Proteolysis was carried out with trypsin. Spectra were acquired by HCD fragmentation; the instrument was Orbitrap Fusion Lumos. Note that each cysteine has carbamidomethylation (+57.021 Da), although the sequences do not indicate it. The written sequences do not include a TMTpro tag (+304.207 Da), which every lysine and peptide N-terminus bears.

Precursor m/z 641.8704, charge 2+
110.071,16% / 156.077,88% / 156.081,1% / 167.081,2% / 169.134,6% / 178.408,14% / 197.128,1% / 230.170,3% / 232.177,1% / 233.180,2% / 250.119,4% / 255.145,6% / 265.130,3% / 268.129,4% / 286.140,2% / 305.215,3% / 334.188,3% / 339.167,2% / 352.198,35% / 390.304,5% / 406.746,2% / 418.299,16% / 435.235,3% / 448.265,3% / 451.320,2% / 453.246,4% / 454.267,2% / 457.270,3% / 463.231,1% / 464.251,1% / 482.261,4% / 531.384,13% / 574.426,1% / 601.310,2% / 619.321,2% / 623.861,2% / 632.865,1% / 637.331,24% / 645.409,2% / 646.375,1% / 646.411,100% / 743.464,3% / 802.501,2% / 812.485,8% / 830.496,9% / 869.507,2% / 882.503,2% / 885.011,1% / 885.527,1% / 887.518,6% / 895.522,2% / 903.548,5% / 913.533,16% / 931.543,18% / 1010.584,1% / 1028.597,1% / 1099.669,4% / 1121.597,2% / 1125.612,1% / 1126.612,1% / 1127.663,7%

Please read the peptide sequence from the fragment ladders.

The precursor has m/z 641.8704 and charge 2+, which gives a neutral mass of 1281.726 Da.

Stepping through the y ions from the C-terminus, beginning from water plus a proton (19.018):
y1 156.077: +137.059 = H
y2 255.145: +99.068 = V
y3 352.198: +97.053 = P
y4 453.246: +101.048 = T
y6 637.331: +184.085 = a gap that could be P + S
From the last y ion to the intact peptide (MH+): 645.40 = a gap of unknown composition

The b series goes from the N-terminus, and its starting value is a proton (1.007):
b1 418.299: +417.292 = L/I with the terminal +304.21
b2 531.384: +113.085 = L/I
b3 646.411: +115.027 = D
b4 743.464: +97.053 = P
b5 830.496: +87.032 = S
b6 931.543: +101.047 = T
b7 1028.597: +97.054 = P
b8 1127.663: +99.066 = V
Step from the final b ion to the whole peptide (MH+ - H2O): 137.06 = H

The match is LLDPSTPVH (calculated mass 1281.725 Da). The mass differences alone cannot distinguish L from I.

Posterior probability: 99%
Peak identities:
b3 646.411
y1 156.077
y3 352.198
y6 637.331
b6 931.543
b1 418.299
b6-H2O 913.533
imm. H 110.071
b2 531.384
b5 830.496
b5-H2O 812.485
b8 1127.663
y2 255.145
internal-PV-CO 169.134
a1 390.304
a6 903.548
internal-PST-H2O 268.129
a8 1099.669
y4 453.246
internal-PSTPV 482.261
tag ion 305.215
b4 743.464
y4-H2O 435.235
y3-H2O 334.188
y6-H2O 619.321
internal-PST 286.140
a5 802.501
internal-PV 197.128
precursor-H2O^2+ 632.865
b7-H2O 1010.584
b7 1028.597